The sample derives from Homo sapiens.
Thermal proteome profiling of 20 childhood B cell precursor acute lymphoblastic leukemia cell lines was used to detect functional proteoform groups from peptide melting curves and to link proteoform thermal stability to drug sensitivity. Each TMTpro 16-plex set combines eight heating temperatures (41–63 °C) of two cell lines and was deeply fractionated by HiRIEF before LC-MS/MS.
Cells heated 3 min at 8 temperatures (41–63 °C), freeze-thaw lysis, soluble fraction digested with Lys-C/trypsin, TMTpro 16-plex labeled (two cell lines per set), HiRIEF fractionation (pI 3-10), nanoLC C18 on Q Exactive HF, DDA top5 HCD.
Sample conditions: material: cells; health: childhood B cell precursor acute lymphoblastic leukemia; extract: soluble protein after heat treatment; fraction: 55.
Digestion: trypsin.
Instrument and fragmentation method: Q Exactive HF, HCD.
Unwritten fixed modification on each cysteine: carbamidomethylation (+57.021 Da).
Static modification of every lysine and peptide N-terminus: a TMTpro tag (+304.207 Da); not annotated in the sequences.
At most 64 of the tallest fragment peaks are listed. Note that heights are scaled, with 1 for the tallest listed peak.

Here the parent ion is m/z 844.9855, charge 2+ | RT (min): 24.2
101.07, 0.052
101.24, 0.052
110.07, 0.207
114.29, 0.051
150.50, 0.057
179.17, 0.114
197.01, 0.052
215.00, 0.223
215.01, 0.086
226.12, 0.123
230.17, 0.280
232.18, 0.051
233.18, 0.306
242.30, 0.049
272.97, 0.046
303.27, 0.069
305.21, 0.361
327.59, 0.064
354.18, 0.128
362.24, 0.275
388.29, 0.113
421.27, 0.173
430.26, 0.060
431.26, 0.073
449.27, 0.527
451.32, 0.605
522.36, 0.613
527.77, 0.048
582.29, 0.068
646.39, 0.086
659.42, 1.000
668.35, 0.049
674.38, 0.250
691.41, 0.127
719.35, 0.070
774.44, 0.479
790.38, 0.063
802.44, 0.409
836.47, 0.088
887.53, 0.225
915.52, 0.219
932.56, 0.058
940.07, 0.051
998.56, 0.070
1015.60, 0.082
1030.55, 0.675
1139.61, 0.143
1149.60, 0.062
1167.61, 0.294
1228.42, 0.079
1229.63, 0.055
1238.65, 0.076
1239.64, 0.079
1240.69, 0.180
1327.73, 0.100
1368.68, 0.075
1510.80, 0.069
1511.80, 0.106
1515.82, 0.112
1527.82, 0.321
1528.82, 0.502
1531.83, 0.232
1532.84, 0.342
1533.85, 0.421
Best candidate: GSPQQIDHAK
Est. probability: 99%
PTMs: only the fixed ones | Share of listed intensity explained: 64% | Bonds covered: 8 of 9 | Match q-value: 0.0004 | Observed mass: 1687.956 Da | Residues the ladder does not order: P3-Q4
Ions assigned: 451.32 is y1+ | 522.36 is y2+ | 659.42 is y3+ | 774.44 is y4+ | 887.53 is y5+ | 1015.60 is y6+ | 1240.69 is y8+ | 1327.73 is y9+ | 362.24 is b1+ | 449.27 is b2+ | 674.38 is b4+ | 802.44 is b5+ | 915.52 is b6+ | 1030.55 is b7+ | 1167.61 is b8+ | 1238.65 is b9+ | 998.56 is y6-NH3+ | 431.26 is b2-H2O+ | 1149.60 is b8-H2O+ | 421.27 is a2+ | 646.39 is a4+ | 1139.61 is a8+ | 836.47 is parent-NH3++ | 226.12 is int(PQ) | 354.18 is int(PQQ) | 582.29 is int(PQQID) | 719.35 is int(PQQIDH) | 101.07 is Q immonium | 110.07 is H immonium | 305.21 is tag ion | 1239.64 is b9+ iso1